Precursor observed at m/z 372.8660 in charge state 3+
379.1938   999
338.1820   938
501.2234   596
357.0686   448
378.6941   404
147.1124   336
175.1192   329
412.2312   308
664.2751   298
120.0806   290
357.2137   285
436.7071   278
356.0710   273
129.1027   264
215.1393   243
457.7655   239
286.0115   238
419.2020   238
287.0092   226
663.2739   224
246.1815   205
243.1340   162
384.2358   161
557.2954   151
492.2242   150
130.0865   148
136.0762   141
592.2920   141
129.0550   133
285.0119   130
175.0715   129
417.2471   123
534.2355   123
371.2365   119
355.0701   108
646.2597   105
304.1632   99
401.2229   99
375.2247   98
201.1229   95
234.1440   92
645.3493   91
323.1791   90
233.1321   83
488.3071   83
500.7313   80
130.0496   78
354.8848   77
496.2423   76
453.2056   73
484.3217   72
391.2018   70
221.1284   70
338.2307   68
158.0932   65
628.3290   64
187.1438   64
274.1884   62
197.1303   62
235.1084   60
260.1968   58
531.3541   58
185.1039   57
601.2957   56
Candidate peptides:
1) DSLRPMIER [0.90]
Mods: none | Formula: C46H81N15O15S | Cleavages seen: 6 of 8 | Protein: Dedicator of cytokinesis protein 8 (Dock8, Q8C147) | Location: 2056-2064 | Taxon: Mus musculus | Measured neutral mass: 1115.576 Da
Interpreted peaks:
m/z 175.1192: y1
m/z 304.1632: y2
m/z 417.2471: y3
m/z 645.3493: y5
m/z 323.1791: y5²⁺
m/z 401.2229: y6²⁺
m/z 457.7655: y7²⁺
m/z 158.0932: y1-NH3
m/z 175.0715: a2
Another precursor seems to contribute: KLEADALEVK/3 at m/z 372.55, with y1 147.1124, y2 246.1815, y3 375.2247, y4 488.3071, b5 557.2954, b6 628.3290

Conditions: Sampled organism(s): Mus musculus. The proteins underwent trypsin digestion. Instrument and fragmentation method: Orbitrap Exploris 480, HCD.